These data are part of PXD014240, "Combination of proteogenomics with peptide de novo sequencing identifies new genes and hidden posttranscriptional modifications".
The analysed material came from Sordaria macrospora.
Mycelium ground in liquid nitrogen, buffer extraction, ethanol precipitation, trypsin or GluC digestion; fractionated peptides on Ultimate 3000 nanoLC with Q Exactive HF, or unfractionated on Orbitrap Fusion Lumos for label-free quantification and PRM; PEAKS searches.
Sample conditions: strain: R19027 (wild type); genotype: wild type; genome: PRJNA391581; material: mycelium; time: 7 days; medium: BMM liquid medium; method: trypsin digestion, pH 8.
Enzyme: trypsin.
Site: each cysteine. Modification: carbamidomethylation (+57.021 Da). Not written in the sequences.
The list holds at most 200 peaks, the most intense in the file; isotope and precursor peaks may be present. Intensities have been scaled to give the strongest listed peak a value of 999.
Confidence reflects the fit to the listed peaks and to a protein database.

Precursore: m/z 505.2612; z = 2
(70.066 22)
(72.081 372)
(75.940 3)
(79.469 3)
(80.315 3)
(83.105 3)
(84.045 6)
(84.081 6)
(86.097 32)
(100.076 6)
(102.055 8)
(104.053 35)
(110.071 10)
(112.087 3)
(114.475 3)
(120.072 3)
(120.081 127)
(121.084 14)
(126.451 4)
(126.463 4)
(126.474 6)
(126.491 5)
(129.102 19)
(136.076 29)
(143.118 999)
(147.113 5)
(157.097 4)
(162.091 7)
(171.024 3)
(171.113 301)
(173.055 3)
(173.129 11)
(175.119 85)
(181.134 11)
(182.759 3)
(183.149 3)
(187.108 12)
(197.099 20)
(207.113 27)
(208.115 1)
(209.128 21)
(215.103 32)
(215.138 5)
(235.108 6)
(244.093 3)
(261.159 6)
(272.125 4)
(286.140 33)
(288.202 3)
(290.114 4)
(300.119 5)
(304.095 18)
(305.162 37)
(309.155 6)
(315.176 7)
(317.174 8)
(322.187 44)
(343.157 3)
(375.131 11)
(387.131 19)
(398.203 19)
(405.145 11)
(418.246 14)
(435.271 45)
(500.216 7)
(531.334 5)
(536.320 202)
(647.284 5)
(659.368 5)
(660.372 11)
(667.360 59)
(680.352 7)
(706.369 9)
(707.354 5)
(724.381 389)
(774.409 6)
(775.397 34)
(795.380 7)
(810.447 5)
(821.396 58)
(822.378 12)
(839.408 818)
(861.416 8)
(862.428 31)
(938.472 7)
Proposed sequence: AVDGMTLFR
Posterior probability: 99%
Alternatives: none found
Modifications: none
Molecular formula: C44H72N12O13S
Protein: Alpha-galactosidase (SMACR_05810, A0A8S8ZLT1)
Species: Sordaria macrospora
Precursor neutral mass: 1008.508 Da
Residues the ladder does not order: none
Annotation:
ion	m/z
imm V	72.081
imm L/I	86.097
imm M	104.053
imm R-NH3	112.087
imm F	120.081
imm F isotope	121.084
a2	143.118
b2	171.113
int DG	173.055
y1	175.119
int VD-CO	187.108
int VD	215.103
int TL	215.138
int LF	261.159
int VDG	272.125
b3	286.140
int GMT	290.114
int DGM	304.095
y2-NH3	305.162
y2	322.187
b4	343.157
int DGMT	405.145
y3-NH3	418.246
y3	435.271
y4	536.320
y5	667.360
y6-H2O	706.369
y6-NH3	707.354
y6	724.381
y7-H2O	821.396
y7-NH3	822.378
y7	839.408
y8	938.472